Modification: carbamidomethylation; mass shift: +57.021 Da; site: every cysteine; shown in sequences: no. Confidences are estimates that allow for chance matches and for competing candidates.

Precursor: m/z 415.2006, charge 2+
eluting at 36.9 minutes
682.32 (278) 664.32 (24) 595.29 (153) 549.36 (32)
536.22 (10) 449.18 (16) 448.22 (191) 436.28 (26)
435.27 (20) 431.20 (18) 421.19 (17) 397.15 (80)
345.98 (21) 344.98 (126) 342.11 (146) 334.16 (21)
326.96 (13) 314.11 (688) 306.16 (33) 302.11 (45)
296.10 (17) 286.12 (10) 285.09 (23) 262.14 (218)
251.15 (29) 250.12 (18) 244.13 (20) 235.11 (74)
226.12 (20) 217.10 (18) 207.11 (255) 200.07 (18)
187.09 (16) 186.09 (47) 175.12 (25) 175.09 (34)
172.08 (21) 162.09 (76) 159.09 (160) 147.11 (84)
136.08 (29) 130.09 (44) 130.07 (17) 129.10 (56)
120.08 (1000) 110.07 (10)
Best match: FSFWDK
Confidence: confident
Modified residues: none
Molecular formula: C42H52N8O10
Monoisotopic mass: 828.3806 Da
Precursor mass error: +7.2 ppm
Backbone bonds with an ion: 5 of 5
Peak identities:
y(1): 147.11
y(2): 262.14
y(3): 448.22
y(4): 595.29
y(5): 682.32
b(2): 235.11
y(1)-H2O: 129.10
y(1)-NH3: 130.09
y(2)-H2O: 244.13
y(3)-NH3: 431.20
y(5)-H2O: 664.32
b(2)-H2O: 217.10
a(2): 207.11
internal WD: 302.11
internal FW-CO: 306.16
internal FW: 334.16
internal SFW: 421.19
internal SFWD: 536.22
imm. F: 120.08
imm. W: 159.09

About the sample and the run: Sampled organism(s): Homo sapiens. Digestion was done with trypsin. Fragmentation type: HCD.